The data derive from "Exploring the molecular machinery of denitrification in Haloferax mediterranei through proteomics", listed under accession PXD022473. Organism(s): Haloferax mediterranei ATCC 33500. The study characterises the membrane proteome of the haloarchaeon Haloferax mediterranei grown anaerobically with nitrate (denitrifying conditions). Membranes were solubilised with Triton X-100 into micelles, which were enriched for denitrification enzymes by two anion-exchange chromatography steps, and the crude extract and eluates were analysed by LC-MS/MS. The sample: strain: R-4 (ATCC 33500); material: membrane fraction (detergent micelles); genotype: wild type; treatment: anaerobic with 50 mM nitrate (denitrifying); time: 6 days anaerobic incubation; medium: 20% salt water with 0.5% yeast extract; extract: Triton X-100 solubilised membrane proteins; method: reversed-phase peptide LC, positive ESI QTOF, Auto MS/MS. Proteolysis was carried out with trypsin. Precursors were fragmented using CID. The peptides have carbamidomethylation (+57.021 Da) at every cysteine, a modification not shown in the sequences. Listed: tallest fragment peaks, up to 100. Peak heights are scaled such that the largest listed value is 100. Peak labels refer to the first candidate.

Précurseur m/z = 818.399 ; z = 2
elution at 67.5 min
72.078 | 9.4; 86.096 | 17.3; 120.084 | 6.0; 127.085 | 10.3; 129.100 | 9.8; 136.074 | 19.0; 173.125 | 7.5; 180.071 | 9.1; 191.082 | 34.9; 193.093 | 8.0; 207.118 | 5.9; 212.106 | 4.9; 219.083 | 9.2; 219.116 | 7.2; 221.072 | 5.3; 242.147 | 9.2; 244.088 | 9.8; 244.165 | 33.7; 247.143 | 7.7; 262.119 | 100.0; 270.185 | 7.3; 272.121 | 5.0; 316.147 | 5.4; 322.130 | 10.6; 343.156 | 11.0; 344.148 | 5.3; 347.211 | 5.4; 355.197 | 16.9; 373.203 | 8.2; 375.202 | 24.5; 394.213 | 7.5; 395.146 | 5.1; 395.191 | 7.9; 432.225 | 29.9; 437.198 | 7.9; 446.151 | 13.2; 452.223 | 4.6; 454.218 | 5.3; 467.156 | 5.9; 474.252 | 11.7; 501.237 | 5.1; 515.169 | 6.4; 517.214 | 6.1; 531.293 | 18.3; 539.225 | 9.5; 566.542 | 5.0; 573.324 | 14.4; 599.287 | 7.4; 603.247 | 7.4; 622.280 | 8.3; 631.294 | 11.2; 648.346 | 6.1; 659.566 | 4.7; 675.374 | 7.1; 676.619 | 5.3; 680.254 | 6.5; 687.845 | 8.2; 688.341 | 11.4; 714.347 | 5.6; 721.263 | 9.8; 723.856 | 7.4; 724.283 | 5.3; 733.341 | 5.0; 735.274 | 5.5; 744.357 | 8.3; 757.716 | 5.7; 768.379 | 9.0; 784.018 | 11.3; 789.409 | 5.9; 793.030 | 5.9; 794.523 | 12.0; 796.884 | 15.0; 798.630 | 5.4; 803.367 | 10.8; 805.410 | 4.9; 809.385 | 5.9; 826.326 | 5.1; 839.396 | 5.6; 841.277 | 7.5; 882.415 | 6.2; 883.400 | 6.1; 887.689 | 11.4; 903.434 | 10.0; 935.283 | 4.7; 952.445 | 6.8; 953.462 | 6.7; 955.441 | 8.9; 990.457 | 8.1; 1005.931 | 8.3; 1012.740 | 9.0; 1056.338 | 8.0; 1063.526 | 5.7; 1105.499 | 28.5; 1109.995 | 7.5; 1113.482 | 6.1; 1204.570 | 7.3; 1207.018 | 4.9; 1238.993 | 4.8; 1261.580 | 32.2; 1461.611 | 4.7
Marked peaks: 72.078 (Imm-V), 86.096 (Imm-L/I), 120.084 (Imm-F), 191.082 (b_1), 242.147 (internal-AIG), 244.165 (y_2), 262.119 (b_2), 347.211 (a_3), 355.197 (y_3-H2O), 373.203 (y_3), 375.202 (b_3), 432.225 (b_4), 446.151 (internal-DSDQ), 452.223 (y_8^2), 474.252 (y_4), 531.293 (b_5), 573.324 (y_5), 631.294 (y_12^2), 687.845 (y_13^2), 688.341 (y_13^2+i), 714.347 (y_14-H2O^2), 733.341 (b_7), 809.385 (p-H2O^2), 903.434 (y_8), 990.457 (y_9), 1105.499 (y_10), 1204.570 (y_11), 1261.580 (y_12)
Peptide call: [Carbamyl]-FAIGVDSDQSVTEPK - 0.90
Modified residues: carbamylation on the N-terminus | Calculated monoisotopic mass: 1634.7788 Da | Intensity explained: 48% | Backbone bonds with an ion: 11 of 14 | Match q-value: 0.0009 | Protein match: ABC transporter (HFX_1477, I3R4M5) | Location: 277-291 | Order not shown by the fragments: D8-S10, P14-K15